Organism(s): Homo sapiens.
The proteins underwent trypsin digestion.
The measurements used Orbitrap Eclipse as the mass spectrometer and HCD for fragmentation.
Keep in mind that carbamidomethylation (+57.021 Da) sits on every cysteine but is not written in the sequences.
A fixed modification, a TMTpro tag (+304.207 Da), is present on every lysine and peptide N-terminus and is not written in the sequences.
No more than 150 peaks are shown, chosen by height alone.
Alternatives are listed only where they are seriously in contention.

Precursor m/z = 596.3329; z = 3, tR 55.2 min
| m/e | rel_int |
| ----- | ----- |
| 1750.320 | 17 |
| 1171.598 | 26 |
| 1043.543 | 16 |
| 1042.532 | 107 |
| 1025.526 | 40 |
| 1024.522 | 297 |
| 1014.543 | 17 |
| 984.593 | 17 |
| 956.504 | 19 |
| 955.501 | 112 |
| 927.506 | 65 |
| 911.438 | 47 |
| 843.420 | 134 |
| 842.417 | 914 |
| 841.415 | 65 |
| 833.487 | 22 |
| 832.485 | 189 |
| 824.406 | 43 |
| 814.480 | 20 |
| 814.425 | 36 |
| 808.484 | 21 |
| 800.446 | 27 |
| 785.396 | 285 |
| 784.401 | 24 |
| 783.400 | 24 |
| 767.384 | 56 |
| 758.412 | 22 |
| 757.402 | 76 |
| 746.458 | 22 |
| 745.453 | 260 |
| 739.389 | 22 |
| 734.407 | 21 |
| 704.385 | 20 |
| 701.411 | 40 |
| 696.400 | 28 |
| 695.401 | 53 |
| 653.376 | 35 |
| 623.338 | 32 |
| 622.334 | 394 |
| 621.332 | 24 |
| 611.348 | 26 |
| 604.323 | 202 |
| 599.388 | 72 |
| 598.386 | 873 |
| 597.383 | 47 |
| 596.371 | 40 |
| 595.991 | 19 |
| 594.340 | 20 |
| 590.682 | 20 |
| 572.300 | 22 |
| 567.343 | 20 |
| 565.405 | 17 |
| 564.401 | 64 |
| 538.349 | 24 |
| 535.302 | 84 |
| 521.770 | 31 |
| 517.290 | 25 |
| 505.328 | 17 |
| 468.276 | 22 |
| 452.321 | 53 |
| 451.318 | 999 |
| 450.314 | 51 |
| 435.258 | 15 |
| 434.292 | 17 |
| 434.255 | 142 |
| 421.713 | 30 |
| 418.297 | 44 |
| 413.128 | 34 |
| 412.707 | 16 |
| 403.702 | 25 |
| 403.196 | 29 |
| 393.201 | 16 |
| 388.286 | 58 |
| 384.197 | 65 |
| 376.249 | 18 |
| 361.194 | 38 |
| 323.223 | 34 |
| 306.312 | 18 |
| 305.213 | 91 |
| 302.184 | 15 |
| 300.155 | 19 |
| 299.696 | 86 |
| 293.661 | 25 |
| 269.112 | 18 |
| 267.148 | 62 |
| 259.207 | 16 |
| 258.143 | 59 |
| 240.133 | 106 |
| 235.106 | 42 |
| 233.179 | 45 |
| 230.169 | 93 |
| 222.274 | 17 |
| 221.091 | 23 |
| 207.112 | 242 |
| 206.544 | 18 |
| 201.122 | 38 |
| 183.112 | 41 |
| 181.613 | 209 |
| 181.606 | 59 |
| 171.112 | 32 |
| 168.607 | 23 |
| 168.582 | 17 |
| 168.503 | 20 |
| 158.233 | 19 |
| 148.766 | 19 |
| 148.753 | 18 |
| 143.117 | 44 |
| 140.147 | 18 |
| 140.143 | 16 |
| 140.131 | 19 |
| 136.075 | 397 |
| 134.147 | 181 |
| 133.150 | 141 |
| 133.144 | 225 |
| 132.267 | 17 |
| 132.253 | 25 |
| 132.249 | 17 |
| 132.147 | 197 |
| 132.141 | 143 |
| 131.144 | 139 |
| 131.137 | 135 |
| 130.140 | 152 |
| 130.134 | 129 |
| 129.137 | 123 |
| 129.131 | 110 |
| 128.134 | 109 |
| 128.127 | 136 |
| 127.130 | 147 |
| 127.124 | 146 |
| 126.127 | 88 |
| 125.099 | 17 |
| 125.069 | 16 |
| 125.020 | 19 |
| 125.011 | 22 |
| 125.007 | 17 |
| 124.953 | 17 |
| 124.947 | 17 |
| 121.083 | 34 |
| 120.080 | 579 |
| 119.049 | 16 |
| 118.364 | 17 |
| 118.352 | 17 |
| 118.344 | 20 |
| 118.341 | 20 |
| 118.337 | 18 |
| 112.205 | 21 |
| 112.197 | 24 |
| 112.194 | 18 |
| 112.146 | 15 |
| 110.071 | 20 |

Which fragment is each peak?
m/z 451.318: y(1)+
m/z 598.386: y(2)+
m/z 299.696: y(2)++
m/z 745.453: y(3)+
m/z 832.485: y(4)+
m/z 434.255: b(1)+
m/z 535.302: b(2)+
m/z 622.334: b(3)+
m/z 785.396: b(4)+
m/z 842.417: b(5)+
m/z 955.501: b(6)+
m/z 1042.532: b(7)+
m/z 434.292: y(1)-NH3+
m/z 814.480: y(4)-H2O+
m/z 517.290: b(2)-H2O+
m/z 604.323: b(3)-H2O+
m/z 767.384: b(4)-H2O+
m/z 824.406: b(5)-H2O+
m/z 1024.522: b(7)-H2O+
m/z 1171.598: b(8)-H2O+
m/z 594.340: a(3)+
m/z 757.402: a(4)+
m/z 814.425: a(5)+
m/z 927.506: a(6)+
m/z 1014.543: a(7)+
m/z 143.117: internal GL-CO
m/z 171.112: internal GL
m/z 183.112: internal LS-H2O
m/z 201.122: internal LS
m/z 207.112: internal SF-CO
m/z 221.091: internal YG
m/z 235.106: internal SF
m/z 240.133: internal GLS-H2O
m/z 258.143: internal GLS
m/z 120.080: imm. F
m/z 136.075: imm. Y
m/z 305.213: intact tag
m/z 126.127: reporter ion
m/z 127.124: reporter ion
m/z 127.130: reporter ion
m/z 128.127: reporter ion
m/z 128.134: reporter ion
m/z 129.131: reporter ion
m/z 129.137: reporter ion
m/z 130.134: reporter ion
m/z 130.140: reporter ion
m/z 131.137: reporter ion
m/z 131.144: reporter ion
m/z 132.141: reporter ion
m/z 132.147: reporter ion
m/z 133.144: reporter ion
m/z 133.150: reporter ion
m/z 134.147: reporter ion
m/z 121.083: imm. F iso1
m/z 435.258: b(1)+ iso1
m/z 452.321: y(1)+ iso1
m/z 599.388: y(2)+ iso1
m/z 623.338: b(3)+ iso1
m/z 746.458: y(3)+ iso1
m/z 758.412: a(4)+ iso1
m/z 833.487: y(4)+ iso1
m/z 843.420: b(5)+ iso1
m/z 956.504: b(6)+ iso1
m/z 1025.526: b(7)-H2O+ iso1
m/z 1043.543: b(7)+ iso1

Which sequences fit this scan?
ETSYGLSFFK [very strong]

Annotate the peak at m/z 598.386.
You are looking at y(2)+ at m/z 598.386, which corresponds to the last 2 residues (FK), charge 1+.

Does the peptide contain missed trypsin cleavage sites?
Zero missed sites.

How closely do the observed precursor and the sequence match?
The error is -1.7 ppm, given a calculated m/z of 596.3339.